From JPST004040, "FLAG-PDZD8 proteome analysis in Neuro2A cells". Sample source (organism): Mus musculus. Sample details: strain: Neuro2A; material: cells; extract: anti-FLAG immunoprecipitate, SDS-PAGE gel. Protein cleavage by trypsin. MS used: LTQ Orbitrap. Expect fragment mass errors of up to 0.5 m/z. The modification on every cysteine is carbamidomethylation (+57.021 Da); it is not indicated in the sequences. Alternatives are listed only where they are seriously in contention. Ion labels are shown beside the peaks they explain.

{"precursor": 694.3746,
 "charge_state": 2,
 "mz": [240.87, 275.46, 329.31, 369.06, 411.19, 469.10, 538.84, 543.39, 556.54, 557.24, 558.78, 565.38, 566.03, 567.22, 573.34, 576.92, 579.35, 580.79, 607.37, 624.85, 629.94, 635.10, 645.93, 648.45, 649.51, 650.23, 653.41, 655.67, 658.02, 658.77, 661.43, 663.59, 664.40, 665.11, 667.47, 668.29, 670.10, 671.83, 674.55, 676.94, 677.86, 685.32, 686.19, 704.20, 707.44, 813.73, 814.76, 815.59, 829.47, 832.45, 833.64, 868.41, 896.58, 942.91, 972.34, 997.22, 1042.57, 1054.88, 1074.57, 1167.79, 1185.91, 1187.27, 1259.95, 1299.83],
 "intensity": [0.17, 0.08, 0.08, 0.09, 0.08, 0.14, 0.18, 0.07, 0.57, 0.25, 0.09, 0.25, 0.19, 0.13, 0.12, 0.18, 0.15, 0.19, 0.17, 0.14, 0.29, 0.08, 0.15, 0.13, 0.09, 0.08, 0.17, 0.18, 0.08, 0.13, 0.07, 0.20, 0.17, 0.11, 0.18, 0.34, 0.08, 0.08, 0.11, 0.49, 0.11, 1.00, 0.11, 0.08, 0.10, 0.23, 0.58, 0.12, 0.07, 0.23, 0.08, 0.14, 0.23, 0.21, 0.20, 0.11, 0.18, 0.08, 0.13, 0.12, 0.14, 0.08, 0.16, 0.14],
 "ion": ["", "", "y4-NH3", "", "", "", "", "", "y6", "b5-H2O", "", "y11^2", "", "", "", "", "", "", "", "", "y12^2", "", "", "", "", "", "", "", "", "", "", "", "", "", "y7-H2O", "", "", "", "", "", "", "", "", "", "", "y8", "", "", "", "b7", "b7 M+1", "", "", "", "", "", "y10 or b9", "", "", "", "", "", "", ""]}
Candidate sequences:
1. EESTKKEPLAAGK 99%
Modified residues: none; Formula: C59H102N16O22; Calculated monoisotopic mass: 1386.7355 Da; Precursor mass error: -0.6 ppm; Share of listed intensity explained: 21%; From protein: Microtubule-associated protein 1B (Map1b, P14873); Location: 760-772; Taxon: Mus musculus; Precursor neutral mass: 1386.735 Da; Stretches of unproven order: S3-K5, K6-E7, P8-K13